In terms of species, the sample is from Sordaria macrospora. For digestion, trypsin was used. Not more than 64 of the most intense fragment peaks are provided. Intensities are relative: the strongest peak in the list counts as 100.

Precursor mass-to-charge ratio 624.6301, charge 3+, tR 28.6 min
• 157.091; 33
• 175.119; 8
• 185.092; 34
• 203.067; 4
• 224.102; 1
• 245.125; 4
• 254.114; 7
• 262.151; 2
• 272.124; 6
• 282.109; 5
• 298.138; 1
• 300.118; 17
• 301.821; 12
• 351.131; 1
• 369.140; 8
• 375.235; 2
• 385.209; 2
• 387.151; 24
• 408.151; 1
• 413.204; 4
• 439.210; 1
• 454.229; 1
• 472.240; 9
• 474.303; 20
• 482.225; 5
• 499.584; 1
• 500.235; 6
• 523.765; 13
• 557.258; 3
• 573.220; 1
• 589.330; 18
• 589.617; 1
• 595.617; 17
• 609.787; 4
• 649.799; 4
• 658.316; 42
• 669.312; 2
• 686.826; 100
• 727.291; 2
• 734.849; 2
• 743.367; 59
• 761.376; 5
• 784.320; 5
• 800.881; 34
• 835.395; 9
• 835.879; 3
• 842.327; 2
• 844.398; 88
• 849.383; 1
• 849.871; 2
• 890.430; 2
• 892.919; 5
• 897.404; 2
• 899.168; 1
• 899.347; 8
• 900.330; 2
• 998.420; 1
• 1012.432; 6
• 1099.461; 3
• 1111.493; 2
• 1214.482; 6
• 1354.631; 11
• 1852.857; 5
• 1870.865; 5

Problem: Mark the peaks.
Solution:
| m/z | ion |
|---|---|
| 175.12 | y1 +R |
| 262.15 | y2 +S |
| 375.24 | y3 +I |
| 474.30 | y4 +V |
| 589.33 | y5 +D |
| 761.38 | y7 +GD |
| 523.77 | y9(2+) +RE |
| 609.79 | y11(2+) +GD |
| 658.32 | y12(2+) +P |
| 686.83 | y13(2+) +G |
| 743.37 | y14(2+) +L |
| 800.88 | y15(2+) +D |
| 844.40 | y16(2+) +S |
| 892.92 | y17(2+) +P |
| 595.62 | y17(3+) |
| 185.09 | b2 +SP |
| 272.12 | b3 +S |
| 387.15 | b4 +D |
| 500.24 | b5 +L |
| 557.26 | b6 +G |
| 1111.49 | b11 |
| 849.38 | b17(2+) |
| 245.13 | y2-NH3 |
| 649.80 | y12-NH3(2+) |
| 1354.63 | y13-H2O |
| 734.85 | y14-NH3(2+) |
| 835.40 | y16-H2O(2+) |
| 835.88 | y16-NH3(2+) |
| 254.11 | b3-H2O |
| 369.14 | b4-H2O |
| 482.23 | b5-H2O |
| 472.24 | a5 |
| 203.07 | int. SD |
| 282.11 | int. PSD-H2O |
| 300.12 | int. PSD |
| 413.20 | int. PSDL |

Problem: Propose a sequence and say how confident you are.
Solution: SPSDLGPGDREGDDVISR (prob. 99%)